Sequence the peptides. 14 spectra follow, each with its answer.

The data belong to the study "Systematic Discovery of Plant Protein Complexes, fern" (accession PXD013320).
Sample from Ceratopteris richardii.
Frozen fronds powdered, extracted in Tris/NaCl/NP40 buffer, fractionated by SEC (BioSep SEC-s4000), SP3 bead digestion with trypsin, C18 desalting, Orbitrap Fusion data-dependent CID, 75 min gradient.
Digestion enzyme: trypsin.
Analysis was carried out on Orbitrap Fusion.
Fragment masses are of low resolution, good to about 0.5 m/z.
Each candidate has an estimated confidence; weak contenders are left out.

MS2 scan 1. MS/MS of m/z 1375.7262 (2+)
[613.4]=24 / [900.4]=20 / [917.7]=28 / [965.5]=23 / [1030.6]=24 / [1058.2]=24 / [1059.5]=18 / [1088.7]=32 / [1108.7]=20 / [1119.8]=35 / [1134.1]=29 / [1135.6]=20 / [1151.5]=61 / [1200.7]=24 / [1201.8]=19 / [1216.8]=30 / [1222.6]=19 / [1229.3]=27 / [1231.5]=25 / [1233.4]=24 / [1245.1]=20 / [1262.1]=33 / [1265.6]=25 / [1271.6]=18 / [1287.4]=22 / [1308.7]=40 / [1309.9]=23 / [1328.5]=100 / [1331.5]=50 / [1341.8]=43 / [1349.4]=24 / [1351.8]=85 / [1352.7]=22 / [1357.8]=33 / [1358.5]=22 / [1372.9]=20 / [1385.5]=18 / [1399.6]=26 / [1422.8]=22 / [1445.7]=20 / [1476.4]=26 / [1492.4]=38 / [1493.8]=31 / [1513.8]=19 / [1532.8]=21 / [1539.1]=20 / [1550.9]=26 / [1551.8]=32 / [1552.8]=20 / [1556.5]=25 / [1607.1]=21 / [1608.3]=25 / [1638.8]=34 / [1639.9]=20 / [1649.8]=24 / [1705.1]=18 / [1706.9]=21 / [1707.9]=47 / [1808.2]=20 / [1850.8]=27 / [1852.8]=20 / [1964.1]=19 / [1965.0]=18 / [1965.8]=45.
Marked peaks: y9 at 1030.6, y12 +SAY at 1351.8, y13 +A at 1422.8, y14 +A at 1493.8, y15 +G at 1550.9, y16 +V at 1649.8, y17 +G at 1706.9, y19 +GS at 1850.8, y20 +L at 1964.1, y23++ +PIQ at 1151.5, y24++ +Y at 1233.4, y25++ +G at 1262.1, b8 at 900.4, b12 at 1200.7, b14 +GA at 1328.5, b15 +A at 1399.6, y15-H2O at 1532.8, b12 M+1 at 1201.8, y12 M+1 at 1352.7
Proposed peptide: DLGYPIQLGSGVGAASAYLMQSTPLIK, very strong
Bonds covered: 12 of 26; Protein match: alanine--glyoxylate transaminase (KP509_09G093100, A0A8T2U6I7); Order not fixed by the main ion series: D1-L2, P5-Q7, G9-S10, S16-Y18, L19-K27

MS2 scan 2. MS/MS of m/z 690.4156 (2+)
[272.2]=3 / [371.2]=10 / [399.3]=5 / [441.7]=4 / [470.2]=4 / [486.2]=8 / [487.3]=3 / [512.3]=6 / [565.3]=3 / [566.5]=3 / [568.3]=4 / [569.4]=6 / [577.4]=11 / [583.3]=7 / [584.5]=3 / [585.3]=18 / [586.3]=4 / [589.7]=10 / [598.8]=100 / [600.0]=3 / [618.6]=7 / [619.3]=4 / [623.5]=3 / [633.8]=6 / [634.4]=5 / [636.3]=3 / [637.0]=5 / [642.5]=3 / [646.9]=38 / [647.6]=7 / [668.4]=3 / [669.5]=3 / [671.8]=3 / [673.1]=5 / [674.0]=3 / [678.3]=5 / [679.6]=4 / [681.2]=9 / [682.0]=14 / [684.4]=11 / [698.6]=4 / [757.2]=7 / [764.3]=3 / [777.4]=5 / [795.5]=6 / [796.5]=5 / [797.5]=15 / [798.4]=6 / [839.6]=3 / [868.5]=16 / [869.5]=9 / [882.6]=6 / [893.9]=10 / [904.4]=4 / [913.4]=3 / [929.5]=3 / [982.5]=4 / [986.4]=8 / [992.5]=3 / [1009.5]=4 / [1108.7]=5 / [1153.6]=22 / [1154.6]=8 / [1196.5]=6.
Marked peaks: y4 at 512.3, y5 +R at 668.4, b4 at 486.2, b7 +ILR at 868.5, a3 at 371.2, a6 at 684.4, precursor-H2O++ at 681.2, b4 M+1 at 487.3, b7 M+1 at 869.5
Proposed peptide: (ac)-RSLSILRLSHR, strong
Bonds covered: 3 of 10; Protein match: Pentatricopeptide repeat-containing protein (KP509_05G023100, A0A8T2URJ2); Order not fixed by the main ion series: R1-S4, L8-R11

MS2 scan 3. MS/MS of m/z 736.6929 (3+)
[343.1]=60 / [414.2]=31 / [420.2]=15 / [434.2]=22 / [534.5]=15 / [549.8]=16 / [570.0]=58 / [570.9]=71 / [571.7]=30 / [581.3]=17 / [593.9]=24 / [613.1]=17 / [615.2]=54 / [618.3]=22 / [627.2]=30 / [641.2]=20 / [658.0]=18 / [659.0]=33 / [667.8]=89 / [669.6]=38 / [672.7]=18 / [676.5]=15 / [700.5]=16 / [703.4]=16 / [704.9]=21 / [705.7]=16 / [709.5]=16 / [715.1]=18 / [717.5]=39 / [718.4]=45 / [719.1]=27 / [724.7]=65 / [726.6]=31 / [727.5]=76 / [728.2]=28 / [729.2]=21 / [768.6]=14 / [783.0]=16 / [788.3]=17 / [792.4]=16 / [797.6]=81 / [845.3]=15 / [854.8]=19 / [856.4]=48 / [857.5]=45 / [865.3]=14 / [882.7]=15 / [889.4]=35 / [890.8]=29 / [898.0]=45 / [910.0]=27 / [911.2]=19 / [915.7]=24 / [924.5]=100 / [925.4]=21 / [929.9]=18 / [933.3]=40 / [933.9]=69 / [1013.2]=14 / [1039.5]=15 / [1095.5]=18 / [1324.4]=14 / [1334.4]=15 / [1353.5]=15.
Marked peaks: y3 +PAR at 343.1, y4 +A at 414.2, y6 +NS at 615.2, y7 +I at 728.2, y8 +Q at 856.4, y17++ at 882.7, b7 at 718.4, b8 +M(ox) at 865.3, b12++ at 627.2, b15++ +VQI at 797.6, b17++ +NS at 898.0, b18++ +A at 933.9, y10-NH3 at 1039.5, y18-H2O++ at 929.9, b12-H2O++ at 618.3, b13-H2O++ at 667.8, b15-H2O++ at 788.3, b16-H2O++ at 845.3, b18-H2O++ at 924.5, b10 or y11-H2O at 1095.5
Proposed peptide: AIM(ox)ISDAM(ox)ETGTVQINSAPAR, strong
Bonds covered: 9 of 20; Protein match: NADP-dependent glyceraldehyde-3-phosphate dehydrogenase (KP509_07G028200, A0A8T2UGD2); Order not fixed by the main ion series: A1-I4, S5-A7, E9-T12, N16-S17, P19-R21

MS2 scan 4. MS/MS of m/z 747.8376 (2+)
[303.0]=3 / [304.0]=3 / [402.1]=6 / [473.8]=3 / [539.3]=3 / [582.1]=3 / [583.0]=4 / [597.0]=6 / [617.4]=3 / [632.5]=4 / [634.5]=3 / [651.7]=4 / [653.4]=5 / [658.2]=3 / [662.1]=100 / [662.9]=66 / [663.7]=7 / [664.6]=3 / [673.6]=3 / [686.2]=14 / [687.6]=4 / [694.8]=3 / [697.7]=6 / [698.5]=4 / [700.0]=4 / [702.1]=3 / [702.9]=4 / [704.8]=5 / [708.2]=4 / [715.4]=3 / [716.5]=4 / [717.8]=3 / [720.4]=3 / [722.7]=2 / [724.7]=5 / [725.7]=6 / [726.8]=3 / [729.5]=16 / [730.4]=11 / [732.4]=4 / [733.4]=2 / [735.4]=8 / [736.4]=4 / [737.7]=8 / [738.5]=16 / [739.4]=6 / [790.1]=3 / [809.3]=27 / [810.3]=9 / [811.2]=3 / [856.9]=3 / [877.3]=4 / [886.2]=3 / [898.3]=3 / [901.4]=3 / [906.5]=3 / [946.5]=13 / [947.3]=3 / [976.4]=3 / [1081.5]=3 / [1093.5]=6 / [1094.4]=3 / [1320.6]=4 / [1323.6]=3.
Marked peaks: y2 +ER at 304.0, y7 at 809.3, y8 +H at 946.5, y8++ at 473.8, y9 +F at 1093.5, b2 +(ac)-ME at 303.0, b3 +V at 402.1, b5 +FH at 686.2, b11 at 1320.6, y6-NH3 at 735.4, a5 at 658.2, precursor-H2O++ at 738.5, y6-NH3 M+1 at 736.4, y7 M+1 at 810.3, y8 M+1 at 947.3, y9 M+1 at 1094.4
Proposed peptide: (ac)-MEVFHGPSTYER, very strong
Bonds covered: 6 of 11; Protein match: Sulfite oxidase (KP509_32G069200, A0A8T2QUE8); Order not fixed by the main ion series: M1-E2, G6-Y10

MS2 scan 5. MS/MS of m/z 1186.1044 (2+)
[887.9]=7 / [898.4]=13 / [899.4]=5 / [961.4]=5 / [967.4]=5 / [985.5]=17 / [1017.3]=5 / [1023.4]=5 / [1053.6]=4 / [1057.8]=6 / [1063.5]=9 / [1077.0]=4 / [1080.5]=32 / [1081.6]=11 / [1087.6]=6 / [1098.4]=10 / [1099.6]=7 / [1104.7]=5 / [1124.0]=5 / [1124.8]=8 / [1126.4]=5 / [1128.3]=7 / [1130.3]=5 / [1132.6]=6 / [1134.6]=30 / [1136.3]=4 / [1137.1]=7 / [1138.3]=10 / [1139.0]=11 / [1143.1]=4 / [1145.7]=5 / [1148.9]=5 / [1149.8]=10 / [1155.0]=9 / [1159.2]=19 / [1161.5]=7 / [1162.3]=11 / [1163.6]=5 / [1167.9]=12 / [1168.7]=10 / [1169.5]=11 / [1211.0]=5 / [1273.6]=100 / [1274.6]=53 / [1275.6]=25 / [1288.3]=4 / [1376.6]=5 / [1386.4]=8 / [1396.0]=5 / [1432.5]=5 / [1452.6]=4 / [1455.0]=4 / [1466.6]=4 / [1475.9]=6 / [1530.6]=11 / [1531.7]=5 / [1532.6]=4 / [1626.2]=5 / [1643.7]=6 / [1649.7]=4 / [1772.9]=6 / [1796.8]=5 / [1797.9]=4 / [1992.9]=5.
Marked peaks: y9 at 961.4, y12 +PSQ at 1273.6, y13 +I at 1386.4, y15 +GS at 1530.6, y16 +L at 1643.7, y17 +E at 1772.9, b9 at 898.4, b10 +S at 985.5, b11 +I at 1098.4, b10-H2O at 967.4, b11-H2O at 1080.5, b20-NH3 at 1992.9, b9 M+1 at 899.4, b11-H2O M+1 at 1081.6, y12 M+1 at 1274.6, y15 M+1 at 1531.7
Proposed peptide: ALDIGEELGSIPSQGQTVDVNTK, strong
Bonds covered: 7 of 22; Protein match: Uncharacterized protein (KP509_32G069500, A0A8T2QVZ1); Order not fixed by the main ion series: A1-E6, P12-Q14, G15-K23

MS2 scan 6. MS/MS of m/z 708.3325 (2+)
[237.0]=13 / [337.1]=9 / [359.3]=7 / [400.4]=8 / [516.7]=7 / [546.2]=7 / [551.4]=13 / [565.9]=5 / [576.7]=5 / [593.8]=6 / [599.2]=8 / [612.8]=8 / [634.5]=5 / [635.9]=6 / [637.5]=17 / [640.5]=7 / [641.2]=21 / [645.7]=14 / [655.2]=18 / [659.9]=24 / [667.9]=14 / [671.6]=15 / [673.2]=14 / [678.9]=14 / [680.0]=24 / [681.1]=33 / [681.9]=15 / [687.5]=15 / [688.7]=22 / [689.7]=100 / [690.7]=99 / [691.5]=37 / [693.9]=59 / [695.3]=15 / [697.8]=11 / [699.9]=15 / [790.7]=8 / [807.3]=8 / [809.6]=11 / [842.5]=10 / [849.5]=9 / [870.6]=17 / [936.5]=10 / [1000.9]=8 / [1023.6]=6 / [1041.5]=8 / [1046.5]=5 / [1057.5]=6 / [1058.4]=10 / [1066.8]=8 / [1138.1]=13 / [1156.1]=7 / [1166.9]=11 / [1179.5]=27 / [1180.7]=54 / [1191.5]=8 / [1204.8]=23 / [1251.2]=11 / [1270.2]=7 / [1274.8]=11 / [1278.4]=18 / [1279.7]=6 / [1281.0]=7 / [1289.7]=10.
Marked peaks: y3 +PDK at 359.3, y8 at 936.5, y10 +NE at 1179.5, y11 +V at 1278.4, b2 +HV at 237.0, b5 +NEA at 551.4, b7 +YQ at 842.5, b9 +SQ at 1057.5
Proposed peptide: HVNEAYQSQPDK, strong
Bonds covered: 6 of 11; Protein match: Tyrosinase copper-binding domain-containing protein (KP509_03G065100, A0A8T2V3L4); Order not fixed by the main ion series: N3-E4, Y6-Q7, S8-Q9, P10-K12

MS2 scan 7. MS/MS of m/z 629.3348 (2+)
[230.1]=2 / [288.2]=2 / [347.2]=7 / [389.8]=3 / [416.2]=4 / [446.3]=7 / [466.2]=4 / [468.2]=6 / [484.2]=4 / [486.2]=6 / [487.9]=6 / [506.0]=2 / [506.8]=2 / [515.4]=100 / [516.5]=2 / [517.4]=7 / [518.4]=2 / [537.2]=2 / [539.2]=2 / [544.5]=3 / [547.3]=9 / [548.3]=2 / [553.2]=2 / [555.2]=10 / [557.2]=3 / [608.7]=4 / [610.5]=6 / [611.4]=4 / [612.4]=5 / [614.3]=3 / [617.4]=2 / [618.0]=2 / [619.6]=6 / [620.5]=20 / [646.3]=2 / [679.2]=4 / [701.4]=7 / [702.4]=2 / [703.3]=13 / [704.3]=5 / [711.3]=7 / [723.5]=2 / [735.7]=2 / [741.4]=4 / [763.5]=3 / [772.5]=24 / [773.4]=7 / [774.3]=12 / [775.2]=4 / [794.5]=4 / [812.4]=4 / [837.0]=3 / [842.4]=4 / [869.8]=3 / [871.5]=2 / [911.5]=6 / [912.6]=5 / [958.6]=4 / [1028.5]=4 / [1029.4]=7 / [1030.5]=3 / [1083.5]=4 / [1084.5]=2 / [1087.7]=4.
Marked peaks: y2 +IR at 288.2, y3 +Q at 416.2, y4 +M at 547.3, y5 +V at 646.3, y6 +G at 703.3, y7 +A at 774.3, y10 +PSA at 1029.4, y10++ at 515.4, b5 at 484.2, b6 +A at 555.2, b7 +G at 612.4, b8 +V at 711.3, b9 +M at 842.4, b11 +QI at 1083.5, b5-H2O at 466.2, b6-H2O at 537.2, precursor-H2O++ at 620.5, y4 M+1 at 548.3, y6 M+1 at 704.3, y7 M+1 at 775.2, y10 M+1 at 1030.5, b11 M+1 at 1084.5
Proposed peptide: DLPSAAGVMQIR, very strong
Bonds covered: 8 of 11; Protein match: adenylate kinase (KP509_13G038800, A0A8T2TKA4); Order not fixed by the main ion series: D1-L2, P3-A5

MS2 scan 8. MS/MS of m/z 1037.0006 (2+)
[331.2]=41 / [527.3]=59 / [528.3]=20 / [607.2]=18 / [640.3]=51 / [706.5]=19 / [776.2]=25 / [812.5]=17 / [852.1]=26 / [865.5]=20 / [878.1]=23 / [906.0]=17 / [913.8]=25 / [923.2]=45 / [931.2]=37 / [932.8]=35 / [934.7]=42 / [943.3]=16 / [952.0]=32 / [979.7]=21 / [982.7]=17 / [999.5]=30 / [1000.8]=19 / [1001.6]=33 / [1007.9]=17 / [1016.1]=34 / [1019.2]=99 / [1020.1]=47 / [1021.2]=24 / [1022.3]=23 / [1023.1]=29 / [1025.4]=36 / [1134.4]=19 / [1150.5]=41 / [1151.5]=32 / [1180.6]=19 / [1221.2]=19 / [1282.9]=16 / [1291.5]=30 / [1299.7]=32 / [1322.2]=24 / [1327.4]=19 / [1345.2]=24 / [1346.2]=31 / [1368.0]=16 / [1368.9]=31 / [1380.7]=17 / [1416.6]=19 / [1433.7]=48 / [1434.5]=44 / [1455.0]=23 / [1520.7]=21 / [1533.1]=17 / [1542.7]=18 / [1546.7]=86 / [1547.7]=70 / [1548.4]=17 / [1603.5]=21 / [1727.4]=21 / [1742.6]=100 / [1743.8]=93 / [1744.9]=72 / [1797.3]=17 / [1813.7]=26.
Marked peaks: y3 +PQS at 331.2, y5 +PV at 527.3, y6 +L at 640.3, y11 at 1150.5, y13 +AF at 1368.9, b8 at 776.2, b9 +F at 923.2, b11 +NP at 1134.4, b14 +DAL at 1433.7, b15 +L at 1546.7, b14-NH3 at 1416.6, y5 M+1 at 528.3, y11 M+1 at 1151.5, b14 M+1 at 1434.5, b15 M+1 at 1547.7
Proposed peptide: NSGSPDFAFNPDALLPVPQS, strong
Bonds covered: 7 of 19; Protein match: Plant heme peroxidase family profile domain-containing protein (KP509_38G029000, A0A8T2Q3F7); Order not fixed by the main ion series: N1-F7, N10-P11, D12-L14, P16-V17, P18-S20

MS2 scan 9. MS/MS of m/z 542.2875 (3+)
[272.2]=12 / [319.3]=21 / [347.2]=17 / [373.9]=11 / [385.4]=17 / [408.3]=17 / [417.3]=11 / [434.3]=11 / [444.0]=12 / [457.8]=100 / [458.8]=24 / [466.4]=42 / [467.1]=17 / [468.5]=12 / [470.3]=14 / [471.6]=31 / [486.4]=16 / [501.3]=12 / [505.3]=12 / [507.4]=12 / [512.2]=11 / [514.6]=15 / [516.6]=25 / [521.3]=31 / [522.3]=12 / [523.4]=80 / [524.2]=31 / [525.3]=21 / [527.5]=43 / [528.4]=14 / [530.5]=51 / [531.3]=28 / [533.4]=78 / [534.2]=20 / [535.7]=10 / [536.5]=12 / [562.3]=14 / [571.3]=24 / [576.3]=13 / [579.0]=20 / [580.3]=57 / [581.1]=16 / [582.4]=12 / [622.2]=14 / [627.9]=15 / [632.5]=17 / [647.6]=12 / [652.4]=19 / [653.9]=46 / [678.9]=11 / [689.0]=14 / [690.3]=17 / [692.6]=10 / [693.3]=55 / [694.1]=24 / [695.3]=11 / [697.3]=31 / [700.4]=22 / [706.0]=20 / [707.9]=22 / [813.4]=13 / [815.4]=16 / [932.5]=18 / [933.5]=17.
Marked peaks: y3 +SGR at 319.3, y4 +M(ox) at 466.4, y5 +N at 580.3, y6 +L at 693.3, b5 at 576.3, b7++ +IG at 373.9, b8++ +S at 417.3, b9 +V at 932.5, b9++ at 467.1, b10++ +L at 523.4, b12++ +NM(ox) at 653.9, b13++ +S at 697.3, y5-H2O at 562.3, b9-H2O++ at 457.8, precursor-H2O+++ at 536.5, y5 M+1 at 581.1, y6 M+1 at 694.1
Proposed peptide: HLPLDIGSVLNM(ox)SGR, very strong
Bonds covered: 8 of 14; Protein match: Prolyl endopeptidase (KP509_24G026800, A0A8T2RTF1); Order not fixed by the main ion series: H1-D5, I6-G7, G14-R15

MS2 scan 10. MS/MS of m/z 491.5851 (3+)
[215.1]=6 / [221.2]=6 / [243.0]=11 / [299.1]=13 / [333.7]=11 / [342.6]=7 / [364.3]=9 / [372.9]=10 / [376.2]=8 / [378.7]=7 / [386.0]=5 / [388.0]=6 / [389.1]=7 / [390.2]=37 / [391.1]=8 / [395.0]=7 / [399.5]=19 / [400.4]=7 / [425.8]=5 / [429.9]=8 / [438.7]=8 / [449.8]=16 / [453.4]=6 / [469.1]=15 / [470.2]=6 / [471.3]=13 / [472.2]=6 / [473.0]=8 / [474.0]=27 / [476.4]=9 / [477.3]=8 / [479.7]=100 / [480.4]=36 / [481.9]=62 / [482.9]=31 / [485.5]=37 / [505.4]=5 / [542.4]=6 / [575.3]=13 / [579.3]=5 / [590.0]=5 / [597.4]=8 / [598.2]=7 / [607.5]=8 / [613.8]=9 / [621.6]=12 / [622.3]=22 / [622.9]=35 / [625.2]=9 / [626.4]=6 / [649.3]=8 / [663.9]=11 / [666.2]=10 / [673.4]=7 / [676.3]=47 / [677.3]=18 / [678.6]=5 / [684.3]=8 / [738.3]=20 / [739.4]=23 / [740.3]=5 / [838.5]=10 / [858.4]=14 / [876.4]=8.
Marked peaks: y5 at 575.3, y6 +T at 676.3, y8 +SL at 876.4, y8++ at 438.7, b4 at 469.1, b5 +Q at 597.4, b6 +S at 684.3, b6++ at 342.6, b7++ +L at 399.5, b8++ +T at 449.8, b11++ +EEG at 607.5, b12++ +L at 663.9, b6-H2O++ at 333.7, b7-H2O++ at 390.2, b5++ or y3-H2O at 299.1, precursor-H2O+++ at 485.5, b4 M+1 at 470.2, y6 M+1 at 677.3
Proposed peptide: HMTVQSLTEEGLK, very strong
Bonds covered: 7 of 12; Protein match: histidinol dehydrogenase (KP509_29G061700, A0A8T2R976); Order not fixed by the main ion series: H1-V4, E9-G11

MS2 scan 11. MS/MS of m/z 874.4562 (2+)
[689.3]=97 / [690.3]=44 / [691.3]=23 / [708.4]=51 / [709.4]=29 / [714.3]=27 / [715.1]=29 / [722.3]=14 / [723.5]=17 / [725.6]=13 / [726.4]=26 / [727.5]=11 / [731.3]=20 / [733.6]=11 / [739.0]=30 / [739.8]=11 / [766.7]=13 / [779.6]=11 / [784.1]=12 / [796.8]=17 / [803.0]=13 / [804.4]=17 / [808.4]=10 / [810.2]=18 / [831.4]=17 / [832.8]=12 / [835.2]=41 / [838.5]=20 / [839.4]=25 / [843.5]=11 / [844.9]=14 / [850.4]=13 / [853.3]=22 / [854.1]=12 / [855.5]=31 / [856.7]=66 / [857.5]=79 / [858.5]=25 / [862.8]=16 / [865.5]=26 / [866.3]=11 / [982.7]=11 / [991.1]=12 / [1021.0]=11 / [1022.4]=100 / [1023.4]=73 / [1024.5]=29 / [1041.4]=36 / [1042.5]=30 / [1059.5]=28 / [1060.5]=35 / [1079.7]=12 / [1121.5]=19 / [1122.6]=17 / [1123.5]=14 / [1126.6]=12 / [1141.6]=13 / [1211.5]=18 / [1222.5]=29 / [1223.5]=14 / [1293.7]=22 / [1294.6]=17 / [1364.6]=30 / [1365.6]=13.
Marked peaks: y7 at 689.3, y9 +FW at 1022.4, y10 +V at 1121.5, y11 +T at 1222.5, y12 +A at 1293.7, y13 +A at 1364.6, b8 at 726.4, b10 +FW at 1059.5, b8-H2O at 708.4, precursor-H2O++ at 865.5, y7 M+1 at 690.3, b8-H2O M+1 at 709.4, b8 M+1 at 727.5, y9 M+1 at 1023.4, y11 M+1 at 1223.5, y12 M+1 at 1294.6, y13 M+1 at 1365.6
Proposed peptide: NGLVAATVFWPGSDVSK, strong
Bonds covered: 6 of 16; Protein match: Uncharacterized protein (KP509_01G053000, A0A8T2VD29); Order not fixed by the main ion series: N1-V4, F9-W10, P11-K17

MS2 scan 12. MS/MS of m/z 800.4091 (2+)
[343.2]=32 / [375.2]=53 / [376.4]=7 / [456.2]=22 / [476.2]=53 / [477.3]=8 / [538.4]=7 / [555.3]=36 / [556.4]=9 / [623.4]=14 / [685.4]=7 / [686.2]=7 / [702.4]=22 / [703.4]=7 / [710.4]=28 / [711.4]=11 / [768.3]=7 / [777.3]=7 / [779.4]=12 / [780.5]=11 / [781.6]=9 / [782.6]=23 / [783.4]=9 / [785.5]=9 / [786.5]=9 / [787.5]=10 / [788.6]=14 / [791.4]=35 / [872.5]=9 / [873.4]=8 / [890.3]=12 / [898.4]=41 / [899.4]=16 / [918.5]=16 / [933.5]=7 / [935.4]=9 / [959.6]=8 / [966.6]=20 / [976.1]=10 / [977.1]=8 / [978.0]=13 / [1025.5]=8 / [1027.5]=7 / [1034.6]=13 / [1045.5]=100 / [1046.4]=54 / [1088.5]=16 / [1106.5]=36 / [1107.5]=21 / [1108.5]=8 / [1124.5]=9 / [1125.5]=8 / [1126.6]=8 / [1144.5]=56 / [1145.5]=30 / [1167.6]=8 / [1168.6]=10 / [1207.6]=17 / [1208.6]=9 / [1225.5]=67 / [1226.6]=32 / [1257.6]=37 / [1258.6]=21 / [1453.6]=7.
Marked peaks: y3 +PMK at 375.2, y4 +T at 476.2, y5 +F at 623.4, y6 +S at 710.4, y8 +TS at 898.4, y9 +F at 1045.5, y10 +V at 1144.5, y11 +L at 1257.6, y12++ +I at 686.2, b3 +NDI at 343.2, b4 +L at 456.2, b5 +V at 555.3, b6 +F at 702.4, b10 at 1124.5, b11 +T at 1225.5, b13 +PM at 1453.6, y7-H2O at 779.4, y9-H2O at 1027.5, b5-NH3 at 538.4, b6-NH3 at 685.4, b7-H2O at 785.5, b8-H2O at 872.5, b9-H2O at 959.6, b10-H2O at 1106.5, b11-H2O at 1207.6, precursor-H2O++ at 791.4, y3 M+1 at 376.4, y4 M+1 at 477.3, b5 M+1 at 556.4, b6 M+1 at 703.4, y6 M+1 at 711.4, y8 M+1 at 899.4, y9 M+1 at 1046.4, b10-H2O M+1 at 1107.5, b10 M+1 at 1125.5, y10 M+1 at 1145.5, b11-H2O M+1 at 1208.6, b11 M+1 at 1226.6, y11 M+1 at 1258.6
Proposed peptide: NDILVFTSSFTPMK, very strong
Bonds covered: 10 of 13; Order not fixed by the main ion series: N1-D2, T7-S8, P12-M13

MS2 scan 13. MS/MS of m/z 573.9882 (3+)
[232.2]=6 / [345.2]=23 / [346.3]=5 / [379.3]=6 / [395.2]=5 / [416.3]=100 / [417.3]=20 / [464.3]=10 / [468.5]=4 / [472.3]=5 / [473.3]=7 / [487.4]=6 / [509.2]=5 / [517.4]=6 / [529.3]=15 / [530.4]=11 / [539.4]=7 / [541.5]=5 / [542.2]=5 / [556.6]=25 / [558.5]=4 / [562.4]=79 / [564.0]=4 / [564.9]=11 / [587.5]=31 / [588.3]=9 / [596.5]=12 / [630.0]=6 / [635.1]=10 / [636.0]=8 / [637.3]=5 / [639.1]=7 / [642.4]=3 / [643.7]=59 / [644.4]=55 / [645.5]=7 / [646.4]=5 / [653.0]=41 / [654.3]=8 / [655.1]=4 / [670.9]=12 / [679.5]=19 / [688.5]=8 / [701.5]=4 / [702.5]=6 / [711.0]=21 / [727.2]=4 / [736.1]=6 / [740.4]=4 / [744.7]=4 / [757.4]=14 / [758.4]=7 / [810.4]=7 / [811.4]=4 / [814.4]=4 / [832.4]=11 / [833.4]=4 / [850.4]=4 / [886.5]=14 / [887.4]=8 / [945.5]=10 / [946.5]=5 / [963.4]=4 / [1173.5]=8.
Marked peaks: y2 +GR at 232.2, y3 +I at 345.2, y4 +A at 416.3, y5 +L at 529.3, y7 +NN at 757.4, y7++ at 379.3, y12++ at 654.3, y13++ +I at 711.0, b8 at 850.4, b9 +I at 963.4, b10++ +N at 539.4, b11++ +N at 596.5, b12++ +L at 653.0, b13++ +A at 688.5, y7-NH3 at 740.4, b4-H2O at 395.2, b8-H2O at 832.4, b9-H2O at 945.5, b11-H2O++ at 587.5, b12-H2O++ at 643.7, b13-H2O++ at 679.5, y4 M+1 at 417.3
Proposed peptide: EGIIQHATINNLAIGR, very strong
Bonds covered: 9 of 15; Protein match: thioredoxin-dependent peroxiredoxin (KP509_26G053500, A0A8T2RKZ8); Order not fixed by the main ion series: E1-I3, Q5-T8, G15-R16

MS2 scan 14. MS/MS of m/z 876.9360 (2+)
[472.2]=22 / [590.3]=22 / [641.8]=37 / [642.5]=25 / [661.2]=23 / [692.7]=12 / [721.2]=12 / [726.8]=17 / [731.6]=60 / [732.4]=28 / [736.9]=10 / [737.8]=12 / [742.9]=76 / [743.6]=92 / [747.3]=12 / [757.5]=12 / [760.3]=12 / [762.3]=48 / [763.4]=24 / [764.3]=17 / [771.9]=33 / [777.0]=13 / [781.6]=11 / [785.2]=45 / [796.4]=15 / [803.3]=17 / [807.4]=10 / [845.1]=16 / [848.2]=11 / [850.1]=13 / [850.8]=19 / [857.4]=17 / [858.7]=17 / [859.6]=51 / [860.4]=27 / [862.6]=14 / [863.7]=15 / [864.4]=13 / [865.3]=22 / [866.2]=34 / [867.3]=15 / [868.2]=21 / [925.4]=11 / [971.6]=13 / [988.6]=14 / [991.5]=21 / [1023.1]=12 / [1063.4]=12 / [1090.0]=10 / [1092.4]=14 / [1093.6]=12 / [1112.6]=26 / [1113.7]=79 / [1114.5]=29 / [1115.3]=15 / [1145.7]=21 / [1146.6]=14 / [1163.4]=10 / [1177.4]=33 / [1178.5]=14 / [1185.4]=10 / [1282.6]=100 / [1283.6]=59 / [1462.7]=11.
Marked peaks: y5 at 590.3, y6 +A at 661.2, y7 +T at 762.3, y9 +IL at 988.6, y14++ at 743.6, y15++ +G at 771.9, b10 at 991.5, b11 +T at 1092.4, y8-H2O at 857.4, b8-H2O at 747.3, b12-H2O at 1145.7, precursor-H2O++ at 868.2, y7 M+1 at 763.4, b12-H2O M+1 at 1146.6
Proposed peptide: (pyro)-QVGPPSSEILTAEEGQK, strong
Bonds covered: 6 of 16; Order not fixed by the main ion series: Q1-V2, P4-E8, E13-K17